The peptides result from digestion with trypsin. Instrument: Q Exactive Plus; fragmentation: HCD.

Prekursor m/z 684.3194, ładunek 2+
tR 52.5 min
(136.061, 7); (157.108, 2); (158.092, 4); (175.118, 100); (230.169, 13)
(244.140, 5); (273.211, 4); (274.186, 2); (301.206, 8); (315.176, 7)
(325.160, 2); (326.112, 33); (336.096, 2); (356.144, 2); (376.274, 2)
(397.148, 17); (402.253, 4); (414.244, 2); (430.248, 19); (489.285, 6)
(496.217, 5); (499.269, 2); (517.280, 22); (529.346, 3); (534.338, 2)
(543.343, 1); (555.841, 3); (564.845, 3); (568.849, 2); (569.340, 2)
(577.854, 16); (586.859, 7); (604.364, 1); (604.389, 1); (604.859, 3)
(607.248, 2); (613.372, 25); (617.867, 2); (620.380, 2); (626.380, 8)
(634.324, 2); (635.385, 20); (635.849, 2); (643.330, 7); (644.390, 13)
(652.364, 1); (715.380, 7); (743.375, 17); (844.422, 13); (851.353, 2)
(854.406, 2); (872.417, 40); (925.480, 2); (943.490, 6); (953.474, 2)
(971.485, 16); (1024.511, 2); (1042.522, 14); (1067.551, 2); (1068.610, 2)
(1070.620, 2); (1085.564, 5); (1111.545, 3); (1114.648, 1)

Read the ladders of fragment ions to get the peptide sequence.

Precursor record: m/z 684.3194 | charge 2+ | neutral mass 1366.624 Da.

The y ions, taken from the C-terminus, build up from water plus a proton (19.018):
y1 175.118: +156.100 = R
y2 326.112: +150.994 = C(+47.98)
y3 397.148: +71.036 = A
y4 496.217: +99.069 = V
y ion 851.353: +355.136 = an unresolved gap
What is left from the last y ion to MH+: 516.28 = perhaps T + W, after taking off the terminal +229.16 (order unknown)

b ladder from the N-terminus, baseline proton = 1.007:
b1 301.206: +300.199 = A with the terminal +229.16
b2 430.248: +129.042 = E
b3 517.280: +87.032 = S
b5 743.375: +226.095 = perhaps E + P (order unknown)
b6 872.417: +129.042 = E
b7 971.485: +99.068 = V
b8 1042.522: +71.037 = A
Gap from the last b ion to MH+ - H2O: 307.10 = perhaps C(+57.02) + F (order unknown)

From these steps alone: (+229.16)-AES[gap 226.095]EVAC(+47.98)R.

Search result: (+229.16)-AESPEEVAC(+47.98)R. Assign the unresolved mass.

226.095 = PE (calculated 226.095)
Calculated mass 1366.624 Da; observed 1366.624 Da.

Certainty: strong, 90%
Annotated peaks: y(1) (175.118), b(6) (872.417), y(2) (326.112), b(3) (517.280), b(2) (430.248), b(5) (743.375), y(3) (397.148), b(7) (971.485), b(8) (1042.522), tag ion (230.169), a(6) (844.422), b(1) (301.206), a(5) (715.380), a(3) (489.285), a(7) (943.490), y(4) (496.217), a(2) (402.253), y(1)-NH3 (158.092), a(1) (273.211), b(6)-H2O (854.406), b(7)-H2O (953.474), y(7) (851.353), b(3)-H2O (499.269), b(8)-H2O (1024.511), y(5)-H2O (607.248), y(1)-H2O (157.108), int(PEE) (356.144)